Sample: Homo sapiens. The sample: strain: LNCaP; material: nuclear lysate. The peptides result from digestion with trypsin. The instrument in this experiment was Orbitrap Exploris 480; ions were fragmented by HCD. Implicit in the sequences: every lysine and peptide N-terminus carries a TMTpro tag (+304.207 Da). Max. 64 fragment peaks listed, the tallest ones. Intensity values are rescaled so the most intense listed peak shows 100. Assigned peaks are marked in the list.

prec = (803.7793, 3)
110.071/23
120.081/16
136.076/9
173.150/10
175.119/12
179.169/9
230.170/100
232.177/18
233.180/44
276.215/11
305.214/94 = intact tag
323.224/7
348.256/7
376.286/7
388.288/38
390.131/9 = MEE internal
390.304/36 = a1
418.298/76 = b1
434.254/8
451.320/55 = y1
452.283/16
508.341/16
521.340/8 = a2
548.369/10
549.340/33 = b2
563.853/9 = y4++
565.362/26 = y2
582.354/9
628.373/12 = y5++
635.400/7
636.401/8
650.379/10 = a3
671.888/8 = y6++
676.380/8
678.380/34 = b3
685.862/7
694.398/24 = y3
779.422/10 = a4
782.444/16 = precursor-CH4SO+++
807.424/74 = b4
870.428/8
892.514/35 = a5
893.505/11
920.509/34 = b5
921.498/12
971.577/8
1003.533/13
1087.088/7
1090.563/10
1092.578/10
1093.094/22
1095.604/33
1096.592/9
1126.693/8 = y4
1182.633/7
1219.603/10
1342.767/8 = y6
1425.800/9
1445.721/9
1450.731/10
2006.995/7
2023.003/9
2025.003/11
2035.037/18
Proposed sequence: LMEEIM(+15.99)SEKENK - 99%
Mods: oxidation on M6; Bonds covered: 11 of 11; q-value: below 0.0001; Source protein: Probable ATP-dependent RNA helicase DDX5 (DDX5, P17844); Species: Homo sapiens; Observed mass: 2408.316 Da; Stretches of unproven order: none